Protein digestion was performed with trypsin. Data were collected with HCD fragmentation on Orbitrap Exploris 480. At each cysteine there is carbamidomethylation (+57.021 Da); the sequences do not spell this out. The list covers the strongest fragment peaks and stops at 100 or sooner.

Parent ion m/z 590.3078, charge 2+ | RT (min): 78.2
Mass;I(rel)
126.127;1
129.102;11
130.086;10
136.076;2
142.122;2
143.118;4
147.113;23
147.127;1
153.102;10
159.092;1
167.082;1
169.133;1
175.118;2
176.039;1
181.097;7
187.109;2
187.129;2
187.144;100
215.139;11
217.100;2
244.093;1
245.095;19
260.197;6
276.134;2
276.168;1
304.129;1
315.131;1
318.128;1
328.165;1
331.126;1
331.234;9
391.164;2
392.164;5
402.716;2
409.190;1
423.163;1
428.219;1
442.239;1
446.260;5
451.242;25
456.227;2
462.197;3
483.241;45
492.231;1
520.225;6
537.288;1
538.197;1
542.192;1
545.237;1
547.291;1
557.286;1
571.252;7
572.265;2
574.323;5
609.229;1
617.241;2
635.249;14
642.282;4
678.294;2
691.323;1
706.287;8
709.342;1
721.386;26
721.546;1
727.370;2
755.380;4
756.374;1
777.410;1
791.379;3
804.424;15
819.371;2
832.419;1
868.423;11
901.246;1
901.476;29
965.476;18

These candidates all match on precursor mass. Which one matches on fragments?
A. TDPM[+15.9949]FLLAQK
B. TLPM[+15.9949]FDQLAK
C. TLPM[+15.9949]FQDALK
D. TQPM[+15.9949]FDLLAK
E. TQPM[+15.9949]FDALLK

C (TLPM[+15.9949]FQDALK).

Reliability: confident
Annotated peaks:
147.113,y(1)
260.197,y(2)
331.234,y(3)
446.260,y(4)
574.323,y(5)
721.386,y(6)
868.423,y(7)
965.476,y(8)
483.241,y(8)(2+)
215.139,b(2)
129.102,y(1)-H2O
130.086,y(1)-NH3
804.424,y(7)-CH4SO
901.476,y(8)-CH4SO
451.242,y(8)-CH4SO(2+)
187.144,a(2)
217.100,internal-PM[+15.9949]-CO
244.093,internal-QD
245.095,internal-PM[+15.9949]
276.134,internal-FQ
315.131,internal-QDA
391.164,internal-FQD
392.164,internal-PM[+15.9949]F
462.197,internal-FQDA
520.225,internal-PM[+15.9949]FQ
538.197,internal-M[+15.9949]FQD
635.249,internal-PM[+15.9949]FQD
706.287,internal-PM[+15.9949]FQDA